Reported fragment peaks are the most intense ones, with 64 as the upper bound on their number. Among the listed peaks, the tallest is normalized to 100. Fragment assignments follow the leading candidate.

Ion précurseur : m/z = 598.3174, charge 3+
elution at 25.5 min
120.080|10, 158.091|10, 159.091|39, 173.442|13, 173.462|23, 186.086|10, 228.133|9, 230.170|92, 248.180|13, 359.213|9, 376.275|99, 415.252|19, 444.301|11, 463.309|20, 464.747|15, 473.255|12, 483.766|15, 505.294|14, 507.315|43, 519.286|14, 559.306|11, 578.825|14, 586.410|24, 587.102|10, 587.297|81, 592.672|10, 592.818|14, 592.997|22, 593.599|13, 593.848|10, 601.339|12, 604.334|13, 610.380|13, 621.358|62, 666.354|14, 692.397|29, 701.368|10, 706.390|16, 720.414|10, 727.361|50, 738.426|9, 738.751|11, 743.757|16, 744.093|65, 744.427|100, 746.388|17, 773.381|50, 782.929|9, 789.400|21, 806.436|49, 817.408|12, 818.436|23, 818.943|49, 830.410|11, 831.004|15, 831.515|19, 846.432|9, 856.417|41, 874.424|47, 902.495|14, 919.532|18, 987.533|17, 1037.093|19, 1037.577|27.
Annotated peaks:
376.275  y(1) +K[+229.1629]
507.315  y(2) +M
621.358  y(3) +N
692.397  y(4) +A
806.436  y(5) +N
919.532  y(6) +L
359.213  b(1) +[+229.1629]-E
473.255  b(2) +N
587.297  b(3) +N
773.381  b(4) +W
874.424  b(5) +T
604.334  y(3)-NH3
902.495  y(6)-NH3
856.417  b(5)-H2O
559.306  a(3)
846.432  a(5)
158.091  NA-CO internal
186.086  NA internal
228.133  LN internal
159.091  imm. W
230.170  tag ion
Candidate peptides:
1. [+229.1629]-ENNWTLNANMK[+229.1629], probability 99%
Precursor error: -2.2 ppm | Intensity explained: 47% | Cleavages seen: 10 of 10 | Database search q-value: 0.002 | Protein: Outer envelope pore protein 21B, chloroplastic (OEP21B, Q9FPG2) | Position in protein: 148-158 | Precursor neutral mass: 1791.930 Da

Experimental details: The sample was prepared from Arabidopsis thaliana. Sample details: material: seedling. The proteins had been digested by trypsin. The instrument was Q Exactive, and the fragmentation method was HCD.